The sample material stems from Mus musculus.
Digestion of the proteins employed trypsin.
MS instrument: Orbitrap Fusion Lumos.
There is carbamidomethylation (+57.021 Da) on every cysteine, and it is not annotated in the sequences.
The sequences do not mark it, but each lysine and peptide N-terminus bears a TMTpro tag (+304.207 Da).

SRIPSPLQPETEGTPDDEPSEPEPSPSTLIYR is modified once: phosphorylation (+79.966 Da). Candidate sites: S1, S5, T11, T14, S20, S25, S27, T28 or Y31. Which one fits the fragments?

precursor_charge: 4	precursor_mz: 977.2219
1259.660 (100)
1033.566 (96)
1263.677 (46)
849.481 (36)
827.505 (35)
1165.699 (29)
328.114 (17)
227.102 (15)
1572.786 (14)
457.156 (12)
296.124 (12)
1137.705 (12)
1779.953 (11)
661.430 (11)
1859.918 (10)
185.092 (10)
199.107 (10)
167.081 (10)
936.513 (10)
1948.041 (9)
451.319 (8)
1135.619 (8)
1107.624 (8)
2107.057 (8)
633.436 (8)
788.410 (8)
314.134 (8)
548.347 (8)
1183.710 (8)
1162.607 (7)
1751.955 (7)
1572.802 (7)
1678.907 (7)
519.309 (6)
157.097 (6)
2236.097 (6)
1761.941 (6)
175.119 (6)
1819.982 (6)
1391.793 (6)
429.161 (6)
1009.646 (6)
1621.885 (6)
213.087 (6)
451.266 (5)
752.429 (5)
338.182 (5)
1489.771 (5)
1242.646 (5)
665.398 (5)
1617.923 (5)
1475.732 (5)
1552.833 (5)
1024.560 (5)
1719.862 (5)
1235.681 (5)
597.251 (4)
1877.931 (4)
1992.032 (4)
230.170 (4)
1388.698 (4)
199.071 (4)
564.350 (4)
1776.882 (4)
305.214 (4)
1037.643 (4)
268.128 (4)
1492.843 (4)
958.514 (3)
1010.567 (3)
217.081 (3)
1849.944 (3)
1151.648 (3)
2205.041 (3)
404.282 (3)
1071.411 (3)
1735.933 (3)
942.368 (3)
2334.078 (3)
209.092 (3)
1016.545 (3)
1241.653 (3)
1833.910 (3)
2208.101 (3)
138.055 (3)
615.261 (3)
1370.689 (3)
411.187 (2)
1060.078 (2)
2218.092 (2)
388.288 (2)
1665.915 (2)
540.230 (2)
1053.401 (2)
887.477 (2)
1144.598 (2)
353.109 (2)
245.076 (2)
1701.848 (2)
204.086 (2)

It is on S5, making the peptide SRIPS(ph)PLQPETEGTPDDEPSEPEPSPSTLIYR. b2 at 548.347 and b3 at 661.430 can be explained by S5 but not by S1. S5 accounts for b7 at 1135.619, b8 at 1263.677 and b10 at 1489.771, which T11 cannot do. There is a fit between b7 at 1135.619, b8 at 1263.677 and b10 at 1489.771 and S5, and none between b7 at 1135.619, b8 at 1263.677 and b10 at 1489.771 and T14.

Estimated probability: 99%
Marked peaks: PS-CO internal = 157.097, PS-H2O internal = 167.081, y1 = 175.119, PS internal = 185.092, SE-H2O internal = 199.071, TP internal = 199.107, PE-H2O internal = 209.092, PD internal = 213.087, SE internal = 217.081, PE internal = 227.102, DE internal = 245.076, TPD-H2O internal = 296.124, intact tag = 305.214, TPD internal = 314.134, PDD internal = 328.114, y2 = 338.182, PSEP internal = 411.187, TPDD internal = 429.161, y3 = 451.266, PDDE internal = 457.156, PSEPE internal = 540.230, b2 = 548.347, y4 = 564.350, PETEGT internal = 615.261, a3 = 633.436, b3 = 661.430, y5 = 665.398, y6 = 752.429, b5-H3PO4 = 827.505, y7 = 849.481, y8 = 936.513, y9-NH3 = 1016.545, y9 = 1033.566, b7-H3PO4 = 1037.643, a7 = 1107.624, b7 = 1135.619, y10-H2O = 1144.598, y10 = 1162.607, b8-H3PO4 = 1165.699, a8 = 1235.681, y11-H2O = 1241.653, y11 = 1259.660, b8 = 1263.677, y12-H2O = 1370.689, y12 = 1388.698, b10-H3PO4 = 1391.793, y13 = 1475.732, b10 = 1489.771, b11-H3PO4 = 1492.843, y14 = 1572.786, b11-H2O = 1572.802, b12-H3PO4 = 1621.885, b13-H3PO4 = 1678.907, b12 = 1719.862, b13 = 1776.882, b14-H3PO4 = 1779.953, a14 = 1849.944, b14-H2O = 1859.918, b14 = 1877.931, b16-H3PO4 = 1992.032, b17-H3PO4 = 2107.057, b17 = 2205.041, b18-H3PO4 = 2236.097, b18 = 2334.078